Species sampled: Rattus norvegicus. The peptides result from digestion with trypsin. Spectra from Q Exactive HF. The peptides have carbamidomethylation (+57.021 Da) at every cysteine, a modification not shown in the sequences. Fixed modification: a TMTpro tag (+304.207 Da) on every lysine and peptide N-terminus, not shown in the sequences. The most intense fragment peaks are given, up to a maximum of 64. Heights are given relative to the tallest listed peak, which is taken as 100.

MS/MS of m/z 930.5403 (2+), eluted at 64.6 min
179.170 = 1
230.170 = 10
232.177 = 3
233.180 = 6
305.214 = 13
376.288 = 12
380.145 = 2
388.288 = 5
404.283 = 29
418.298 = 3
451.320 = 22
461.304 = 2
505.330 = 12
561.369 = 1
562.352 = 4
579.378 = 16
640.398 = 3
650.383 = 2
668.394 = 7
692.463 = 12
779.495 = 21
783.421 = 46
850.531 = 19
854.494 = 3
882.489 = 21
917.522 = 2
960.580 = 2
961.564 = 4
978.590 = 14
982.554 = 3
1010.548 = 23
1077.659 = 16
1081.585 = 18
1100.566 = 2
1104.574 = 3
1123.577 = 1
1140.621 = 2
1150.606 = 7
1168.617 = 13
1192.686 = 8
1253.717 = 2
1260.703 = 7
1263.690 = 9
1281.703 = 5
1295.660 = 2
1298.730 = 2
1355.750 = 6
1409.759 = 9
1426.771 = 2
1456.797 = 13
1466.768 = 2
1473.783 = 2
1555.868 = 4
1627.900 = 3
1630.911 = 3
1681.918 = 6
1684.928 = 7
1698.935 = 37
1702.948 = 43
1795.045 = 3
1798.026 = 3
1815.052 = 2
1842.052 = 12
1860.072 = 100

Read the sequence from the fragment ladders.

The precursor appears at m/z 930.5403 with charge 2+; its neutral mass is 1859.066 Da.

Reading the y ions from the C-terminus, with water plus a proton (19.018) as the start:
y1 451.320: +432.302 = K(+304.21)
y2 579.378: +128.058 = Q
y3 692.463: +113.085 = L/I
y4 779.495: +87.032 = S
y5 850.531: +71.036 = A
y6 978.590: +128.059 = Q
y7 1077.659: +99.069 = V
y8 1192.686: +115.027 = D
y9 1355.750: +163.064 = Y
y10 1456.797: +101.047 = T
Gap between the last y ion and the whole peptide (MH+): 403.28 = V with the terminal +304.21

b ions read from the N-terminal end; the starting point is a proton (1.007):
b1 404.283: +403.276 = V with the terminal +304.21
b2 505.330: +101.047 = T
b3 668.394: +163.064 = Y
b4 783.421: +115.027 = D
b5 882.489: +99.068 = V
b6 1010.548: +128.059 = Q
b7 1081.585: +71.037 = A
b8 1168.617: +87.032 = S
b9 1281.703: +113.086 = L/I
b10 1409.759: +128.056 = Q
Final b -> MH+ less water: 432.30 = K(+304.21)

Matched peptide: VTYDVQASLQK. Calculated mass: 1859.065 Da. Note that the steps do not separate L from I.

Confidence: very strong
Marked peaks: [(451.320, "y1"), (579.378, "y2"), (692.463, "y3"), (779.495, "y4"), (850.531, "y5"), (978.590, "y6"), (1077.659, "y7"), (1192.686, "y8"), (1355.750, "y9"), (1456.797, "y10"), (404.283, "b1"), (505.330, "b2"), (668.394, "b3"), (783.421, "b4"), (882.489, "b5"), (1010.548, "b6"), (1081.585, "b7"), (1168.617, "b8"), (1281.703, "b9"), (1409.759, "b10"), (561.369, "y2-H2O"), (562.352, "y2-NH3"), (960.580, "y6-H2O"), (961.564, "y6-NH3"), (650.383, "b3-H2O"), (1150.606, "b8-H2O"), (1263.690, "b9-H2O"), (376.288, "a1"), (640.398, "a3"), (854.494, "a5"), (982.554, "a6"), (1140.621, "a8"), (1860.072, "precursor"), (380.145, "int TYD"), (305.214, "tag ion")]